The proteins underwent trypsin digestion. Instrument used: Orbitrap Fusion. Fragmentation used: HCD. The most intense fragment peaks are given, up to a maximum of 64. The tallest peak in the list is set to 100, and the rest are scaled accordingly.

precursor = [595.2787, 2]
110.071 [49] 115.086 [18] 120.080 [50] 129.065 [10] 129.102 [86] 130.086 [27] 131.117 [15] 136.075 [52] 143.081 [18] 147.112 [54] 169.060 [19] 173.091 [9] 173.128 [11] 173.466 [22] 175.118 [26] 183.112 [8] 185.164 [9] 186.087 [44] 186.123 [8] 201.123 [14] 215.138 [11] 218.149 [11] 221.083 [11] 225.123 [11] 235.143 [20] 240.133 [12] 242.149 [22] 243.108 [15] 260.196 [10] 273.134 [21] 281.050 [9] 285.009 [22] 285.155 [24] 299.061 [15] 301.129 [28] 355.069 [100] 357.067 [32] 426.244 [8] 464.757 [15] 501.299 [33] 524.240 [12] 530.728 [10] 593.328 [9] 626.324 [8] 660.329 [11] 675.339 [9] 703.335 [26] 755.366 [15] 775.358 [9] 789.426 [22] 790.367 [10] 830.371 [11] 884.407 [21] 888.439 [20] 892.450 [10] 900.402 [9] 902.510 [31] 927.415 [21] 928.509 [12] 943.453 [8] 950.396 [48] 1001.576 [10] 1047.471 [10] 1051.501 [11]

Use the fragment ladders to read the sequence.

Given a precursor m/z of 595.2787 and a charge of 2+, the neutral mass equals 1188.543 Da.

The y ions, taken from the C-terminus, build up from water plus a proton (19.018):
y1 147.112: +128.094 = K
y2 218.149: +71.037 = A
y4 426.244: +208.095 = a gap, perhaps A + H
y6 626.324: +200.080 = a gap, perhaps A + E
y7 755.366: +129.042 = E
y8 884.407: +129.041 = E
y9 1047.471: +163.064 = Y
Mass difference, last y ion to MH+: 142.08 = a gap consistent with A + A

Combined: [gap 142.08]YEE[gap 200.080][gap 208.095]AK. These steps give only the mass of each gap.

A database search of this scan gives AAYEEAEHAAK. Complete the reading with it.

142.08: AA, 142.074 by calculation
200.080: AE, 200.080 by calculation
208.095: HA, 208.096 by calculation
Calculated mass 1188.541 Da; observed 1188.543 Da.

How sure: near certain, 99%
Ion assignments: 110.071 Imm-H, 115.086 a2, 129.102 y1-H2O, 130.086 y1-NH3, 136.075 Imm-Y, 143.081 b2, 147.112 y1, 201.123 y2-NH3, 218.149 y2, 426.244 y4, 524.240 y9²⁺, 626.324 y6, 755.366 y7, 884.407 y8, 1047.471 y9